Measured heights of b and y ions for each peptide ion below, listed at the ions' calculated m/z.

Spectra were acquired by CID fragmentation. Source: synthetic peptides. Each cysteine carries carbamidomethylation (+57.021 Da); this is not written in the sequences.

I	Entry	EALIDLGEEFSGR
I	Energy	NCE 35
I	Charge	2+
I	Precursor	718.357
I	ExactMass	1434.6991
232.140  30 [y2]
314.171  110 [b3]
319.172  90 [y3]
427.255  70 [b4]
466.241  180 [y4]
542.282  140 [b5]
561.775  60 [y10(2+)]
595.283  200 [y5]
618.317  130 [y11(2+)]
655.366  200 [b6]
724.326  110 [y6]
781.348  1000 [y7]
841.430  60 [b8]
894.432  330 [y8]
970.473  80 [b9]
1009.458  890 [y9]
1117.541  70 [b10]
1122.543  260 [y10]
1204.573  60 [b11]
1235.627  30 [y11]
1261.595  10 [b12]

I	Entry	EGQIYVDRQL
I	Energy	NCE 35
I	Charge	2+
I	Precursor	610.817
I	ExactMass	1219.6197
187.071  18 [b2]
260.160  36 [y2]
315.130  143 [b3]
416.262  125 [y3]
428.214  107 [b4]
481.241  54 [b8(2+)]
517.785  71 [y8(2+)]
531.289  500 [y4]
545.270  1000 [b9(2+)]
591.277  161 [b5]
630.357  554 [y5]
690.346  125 [b6]
793.420  875 [y6]
805.373  89 [b7]
906.504  179 [y7]
961.474  107 [b8]

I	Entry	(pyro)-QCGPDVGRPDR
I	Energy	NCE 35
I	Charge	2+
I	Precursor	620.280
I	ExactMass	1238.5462
175.119  20 [y1]
272.070  10 [b2]
300.664  10 [y5(2+)]
329.091  20 [b3]
350.198  1000 [y6(2+)]
387.199  110 [y3]
426.144  30 [b4]
456.238  20 [y8(2+)]
484.749  40 [y9(2+)]
541.171  110 [b5]
543.300  30 [y4]
640.240  10 [b6]
699.390  30 [y6]
853.362  80 [b8]
1065.442  190 [b10]

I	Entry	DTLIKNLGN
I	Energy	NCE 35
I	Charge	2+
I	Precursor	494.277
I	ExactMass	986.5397
190.082  70 [y2]
217.082  120 [b2]
286.176  10 [b5(2+)]
303.166  30 [y3]
329.698  30 [y6(2+)]
330.166  320 [b3]
386.240  270 [y7(2+)]
399.740  30 [b7(2+)]
417.209  90 [y4]
428.250  40 [b8(2+)]
436.764  30 [y8(2+)]
443.250  540 [b4]
545.304  1000 [y5]
571.345  40 [b5]
658.388  880 [y6]
685.388  40 [b6]
771.472  370 [y7]
798.472  190 [b7]
855.493  260 [b8]

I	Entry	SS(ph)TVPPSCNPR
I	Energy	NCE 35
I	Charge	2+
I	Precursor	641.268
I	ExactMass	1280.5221
272.172  30 [y2]
356.085  190 [b3]
386.215  20 [y3]
414.195  490 [y7(2+)]
455.154  300 [b4]
463.729  10 [y8(2+)]
514.253  30 [y9(2+)]
546.245  60 [y4]
552.207  90 [b5]
597.752  60 [y10(2+)]
633.277  480 [y5]
649.259  10 [b6]
730.330  30 [y6]
736.291  20 [b7]
827.383  1000 [y7]
896.322  10 [b8]
926.451  230 [y8]
1010.365  20 [b9]
1107.418  20 [b10]

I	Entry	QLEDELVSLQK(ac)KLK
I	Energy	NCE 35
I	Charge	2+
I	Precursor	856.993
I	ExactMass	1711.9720
260.197  30 [y2]
371.193  30 [b3]
388.292  50 [y3]
486.219  60 [b4]
493.324  20 [y8(2+)]
549.866  30 [y9(2+)]
558.397  120 [y4]
614.387  100 [y10(2+)]
615.262  50 [b5]
663.351  30 [b11(2+)]
671.901  90 [y11(2+)]
686.456  190 [y5]
727.398  30 [b12(2+)]
728.346  80 [b6]
736.422  60 [y12(2+)]
783.940  80 [b13(2+)]
792.964  160 [y13(2+)]
799.540  200 [y6]
827.415  120 [b7]
886.572  610 [y7]
914.447  40 [b8]
985.640  300 [y8]
1027.531  30 [b9]
1098.724  140 [y9]
1155.589  40 [b10]
1227.767  140 [y10]
1325.695  50 [b11]
1342.794  70 [y11]
1453.790  40 [b12]
1471.837  1000 [y12]
1566.874  50 [b13]

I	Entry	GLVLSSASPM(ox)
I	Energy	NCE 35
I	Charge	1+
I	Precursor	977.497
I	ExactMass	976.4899
350.138  90 [y3]
383.265  20 [b4]
470.297  40 [b5]
508.207  50 [y5]
557.329  30 [b6]
595.239  140 [y6]
628.366  130 [b7]
708.323  110 [y7]
715.398  1000 [b8]
807.392  40 [y8]
812.451  40 [b9]
920.476  20 [y9]

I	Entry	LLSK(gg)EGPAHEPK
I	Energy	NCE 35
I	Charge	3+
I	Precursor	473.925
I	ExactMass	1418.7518
227.175  60 [b2]
244.166  70 [y2]
339.682  20 [y6(2+)]
368.193  110 [y7(2+)]
510.267  10 [y4]
553.783  30 [y9(2+)]
588.804  120 [b10(2+)]
597.299  1000 [y10(2+)]
653.841  140 [y11(2+)]
678.357  10 [y6]
685.388  30 [b5]
735.378  10 [y7]